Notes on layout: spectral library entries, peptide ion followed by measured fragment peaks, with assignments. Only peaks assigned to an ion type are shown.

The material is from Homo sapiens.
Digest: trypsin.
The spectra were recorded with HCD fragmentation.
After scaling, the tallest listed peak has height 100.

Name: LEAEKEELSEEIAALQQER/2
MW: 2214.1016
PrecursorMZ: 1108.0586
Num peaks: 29
175.119 22 y1+
201.087 13 int. EA
215.139 21 a2+
240.134 42 int. EK-H2O
243.134 60 b2+
258.145 13 int. EK
314.171 50 b3+
415.218 13 a4+
432.218 17 y3+
443.213 24 b4+
458.222 15 int. EAEK
560.277 33 y4+
571.306 20 b5+
673.363 22 y5+
682.336 21 b6-H2O+
700.351 37 b6+
744.399 43 y6+
801.392 11 a7+
815.436 62 y7+
829.392 41 b7+
886.949 24 y15++
928.520 37 y8+
1057.563 22 y9+
1186.600 45 y10+
1273.636 100 y11+
1386.719 77 y12+
1515.759 65 y13+
1627.766 14 y14-NH3+
1644.802 61 y14+
Confidence: secure